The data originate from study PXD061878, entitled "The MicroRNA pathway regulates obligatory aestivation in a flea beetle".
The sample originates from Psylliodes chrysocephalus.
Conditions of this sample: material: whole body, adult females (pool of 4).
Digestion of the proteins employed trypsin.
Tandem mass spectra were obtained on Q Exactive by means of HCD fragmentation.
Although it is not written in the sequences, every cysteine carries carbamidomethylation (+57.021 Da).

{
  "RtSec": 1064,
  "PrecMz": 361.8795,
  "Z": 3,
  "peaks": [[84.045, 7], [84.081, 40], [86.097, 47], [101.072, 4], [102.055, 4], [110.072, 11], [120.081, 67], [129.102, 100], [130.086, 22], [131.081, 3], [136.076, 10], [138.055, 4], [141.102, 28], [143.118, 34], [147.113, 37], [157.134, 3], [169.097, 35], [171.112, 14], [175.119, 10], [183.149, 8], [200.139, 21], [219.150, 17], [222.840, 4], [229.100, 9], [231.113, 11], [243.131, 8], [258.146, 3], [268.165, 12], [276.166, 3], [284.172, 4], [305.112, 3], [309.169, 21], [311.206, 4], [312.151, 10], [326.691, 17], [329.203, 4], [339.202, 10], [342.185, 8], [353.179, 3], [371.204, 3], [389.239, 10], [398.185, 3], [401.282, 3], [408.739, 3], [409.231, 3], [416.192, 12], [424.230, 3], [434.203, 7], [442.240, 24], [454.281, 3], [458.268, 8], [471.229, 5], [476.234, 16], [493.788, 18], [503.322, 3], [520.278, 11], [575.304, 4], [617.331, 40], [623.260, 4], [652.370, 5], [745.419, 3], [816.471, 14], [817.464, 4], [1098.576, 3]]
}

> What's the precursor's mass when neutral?
The m/z less the proton mass (1.00728), all multiplied by 3, is 1082.617 Da.

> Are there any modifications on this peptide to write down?
No modification to report.

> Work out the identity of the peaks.
147.11 = y1 +K, 389.24 = y3 +LE, 520.28 = y4 +M, 617.33 = y5 +P, 309.17 = y5^2, 745.42 = y6 +K, 816.47 = y7 +A, 408.74 = y7^2, 458.27 = y8^2 +V, 493.79 = y9^2 +A, 169.10 = b2 +PA, 268.17 = b3 +V, 339.20 = b4 +A, 129.10 = y1-18, 130.09 = y1-17, 258.15 = y2-18, 141.10 = a2, 311.21 = a4, 342.19 = int. PML, 471.23 = int. PMLE, 84.05 = imm. E-18, 84.08 = imm. K-17, 86.10 = imm. L/I, 102.06 = imm. E

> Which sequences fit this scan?
PAVAKPMLEK, confident

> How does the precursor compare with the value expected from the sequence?
The calculated m/z equals 361.8792; accordingly, the error equals +0.8 ppm.

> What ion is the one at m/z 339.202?
The ion at m/z 339.202 is b4, corresponding to the first 4 residues (PAVA), charge 1+.